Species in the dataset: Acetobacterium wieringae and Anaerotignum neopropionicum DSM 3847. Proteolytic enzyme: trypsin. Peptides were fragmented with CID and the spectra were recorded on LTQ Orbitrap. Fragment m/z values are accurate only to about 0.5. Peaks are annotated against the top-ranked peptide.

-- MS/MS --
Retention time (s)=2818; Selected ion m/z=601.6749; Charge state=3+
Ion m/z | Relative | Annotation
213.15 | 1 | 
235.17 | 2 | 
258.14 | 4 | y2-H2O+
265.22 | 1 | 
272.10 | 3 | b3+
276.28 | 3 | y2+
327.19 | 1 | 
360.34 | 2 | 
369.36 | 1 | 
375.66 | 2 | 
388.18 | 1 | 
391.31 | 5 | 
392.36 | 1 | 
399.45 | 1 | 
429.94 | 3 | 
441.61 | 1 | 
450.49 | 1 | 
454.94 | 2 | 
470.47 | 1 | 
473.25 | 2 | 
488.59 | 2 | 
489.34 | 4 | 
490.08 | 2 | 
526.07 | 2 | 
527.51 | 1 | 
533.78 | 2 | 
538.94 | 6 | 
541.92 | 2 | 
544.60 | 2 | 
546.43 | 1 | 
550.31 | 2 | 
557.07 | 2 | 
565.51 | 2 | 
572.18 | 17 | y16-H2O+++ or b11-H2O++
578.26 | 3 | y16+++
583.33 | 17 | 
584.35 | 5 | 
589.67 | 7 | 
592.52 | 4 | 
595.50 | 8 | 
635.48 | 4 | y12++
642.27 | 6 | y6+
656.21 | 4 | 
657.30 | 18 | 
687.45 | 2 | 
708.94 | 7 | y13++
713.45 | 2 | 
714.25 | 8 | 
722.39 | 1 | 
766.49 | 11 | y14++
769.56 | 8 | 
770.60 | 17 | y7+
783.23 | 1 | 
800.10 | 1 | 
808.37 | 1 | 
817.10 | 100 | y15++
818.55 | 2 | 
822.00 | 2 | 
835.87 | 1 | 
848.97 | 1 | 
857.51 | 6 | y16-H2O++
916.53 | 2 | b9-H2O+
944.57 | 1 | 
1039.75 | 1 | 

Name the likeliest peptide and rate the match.
AVTDFMVAVVKPVLGEK
ID confidence: 0.99

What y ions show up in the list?
y2, y6, y7, y12, y13, y14, y15 and y16.

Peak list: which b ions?
b3.